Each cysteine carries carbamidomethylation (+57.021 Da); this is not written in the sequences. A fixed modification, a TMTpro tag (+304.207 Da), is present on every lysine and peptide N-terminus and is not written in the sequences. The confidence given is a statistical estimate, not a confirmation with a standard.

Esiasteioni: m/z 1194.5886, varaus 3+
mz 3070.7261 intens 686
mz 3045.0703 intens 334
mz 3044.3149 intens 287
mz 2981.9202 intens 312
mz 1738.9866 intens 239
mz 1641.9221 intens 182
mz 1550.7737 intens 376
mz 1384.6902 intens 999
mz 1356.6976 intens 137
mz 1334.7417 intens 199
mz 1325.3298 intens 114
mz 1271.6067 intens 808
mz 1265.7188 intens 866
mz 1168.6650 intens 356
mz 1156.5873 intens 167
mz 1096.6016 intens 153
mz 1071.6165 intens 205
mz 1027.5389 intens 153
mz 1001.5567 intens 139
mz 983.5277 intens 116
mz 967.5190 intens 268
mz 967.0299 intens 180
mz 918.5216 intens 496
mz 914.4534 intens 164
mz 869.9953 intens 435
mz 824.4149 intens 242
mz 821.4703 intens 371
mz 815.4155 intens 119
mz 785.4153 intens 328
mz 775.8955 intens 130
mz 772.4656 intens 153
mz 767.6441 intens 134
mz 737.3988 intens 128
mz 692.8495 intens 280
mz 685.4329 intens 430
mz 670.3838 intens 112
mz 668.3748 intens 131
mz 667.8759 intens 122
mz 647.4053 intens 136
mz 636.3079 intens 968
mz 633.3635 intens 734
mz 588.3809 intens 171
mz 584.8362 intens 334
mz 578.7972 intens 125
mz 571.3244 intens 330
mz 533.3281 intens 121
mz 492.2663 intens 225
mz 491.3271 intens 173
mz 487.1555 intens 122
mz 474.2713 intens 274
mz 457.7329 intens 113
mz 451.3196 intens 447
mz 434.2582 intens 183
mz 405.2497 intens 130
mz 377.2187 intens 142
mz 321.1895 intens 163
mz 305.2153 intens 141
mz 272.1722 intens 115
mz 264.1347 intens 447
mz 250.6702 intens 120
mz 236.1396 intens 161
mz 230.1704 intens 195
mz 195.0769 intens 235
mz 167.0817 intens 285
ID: EVHDELEDLPS[Phospho]PPPPLS[Phospho]PPPTTSPHK, probability 0.99
Calculated monoisotopic mass: 3580.7389 Da
Precursor mass error: +1.4 ppm
Share of listed intensity explained: 67%
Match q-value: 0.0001
Source protein: Gephyrin (Gphn, Q8BUV3)
Residues: 178-203
Precursor neutral mass: 3580.744 Da
Order not fixed by the main ion series: P10-S11, P12-S17, P20-T22
Assigned peaks: 1384.6902 (b9), 636.3079 (b8++), 1265.7188 (y9), 1271.6067 (b8), 633.3635 (y9++), 918.5216 (y15-H3PO4++), 451.3196 (y1), 869.9953 (y14-H3PO4++), 685.4329 (y3), 1550.7737 (b11-H3PO4), 821.4703 (y13-H3PO4++), 1168.6650 (y8), 584.8362 (y8++), 785.4153 (b4), 692.8495 (b9++), 967.5190 (y15++), 824.4149 (b12-H3PO4++), 1738.9866 (y14-H3PO4), 1071.6165 (y7), 1334.7417 (y10-H3PO4), 434.2582 (b1), 1641.9221 (y13-H3PO4), 588.3809 (y2), 1156.5873 (b7), 914.4534 (b5), 772.4656 (y4), 1027.5389 (b6), 305.2153 (whole tag), 1356.6976 (a9), 668.3748 (y10-H3PO4++ M+1), 775.8955 (b11-H3PO4++), 405.2497 (internal-PPPL), 578.7972 (b7++), 667.8759 (y10-H3PO4++), 533.3281 (b2), 457.7329 (b5++), 670.3838 (b3)

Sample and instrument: The sample under study is from Mus musculus. Proteins were digested with trypsin. Run on Orbitrap Fusion, fragmented with HCD.